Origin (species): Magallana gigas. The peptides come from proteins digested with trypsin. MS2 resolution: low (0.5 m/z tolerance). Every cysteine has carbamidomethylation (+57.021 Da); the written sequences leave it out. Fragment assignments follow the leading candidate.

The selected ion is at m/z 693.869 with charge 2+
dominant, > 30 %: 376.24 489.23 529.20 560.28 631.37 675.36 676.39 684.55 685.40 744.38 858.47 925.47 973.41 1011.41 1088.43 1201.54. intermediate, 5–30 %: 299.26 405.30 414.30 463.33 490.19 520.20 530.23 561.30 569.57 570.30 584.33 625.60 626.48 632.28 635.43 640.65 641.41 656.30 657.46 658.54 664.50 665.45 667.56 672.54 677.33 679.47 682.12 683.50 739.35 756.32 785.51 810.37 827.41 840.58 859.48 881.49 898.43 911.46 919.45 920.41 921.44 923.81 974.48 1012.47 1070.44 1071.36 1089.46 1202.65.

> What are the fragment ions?
* 376.24 = y3
* 489.23 = y4
* 560.28 = y5
* 631.37 = y6
* 744.38 = y7
* 858.47 = y8
* 973.41 = y9
* 1088.43 = y10
* 1201.54 = y11
* 299.26 = b3
* 529.20 = b5
* 756.32 = b7
* 827.41 = b8
* 898.43 = b9
* 1011.41 = b10
* 739.35 = b7-NH3
* 810.37 = b8-NH3
* 414.30 = b4 or b8²⁺
* 684.55 = precursor-H2O²⁺
* 490.19 = y4 iso1
* 530.23 = b5 iso1
* 561.30 = y5 iso1
* 632.28 = y6 iso1
* 859.48 = y8 iso1
* 974.48 = y9 iso1
* 1012.47 = b10 iso1
* 1089.46 = y10 iso1
* 1202.65 = y11 iso1

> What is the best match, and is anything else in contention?
GKIDDNLAAISNR 0.99

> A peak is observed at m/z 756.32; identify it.
m/z: 756.32 | Ion: b7 | Description: the first 7 residues (GKIDDNL), charge 1+

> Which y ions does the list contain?
y3, y4, y5, y6, y7, y8, y9, y10 and y11.

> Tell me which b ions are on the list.
b3, b5, b7, b8, b9 and b10.

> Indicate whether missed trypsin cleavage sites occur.
1, located after K2.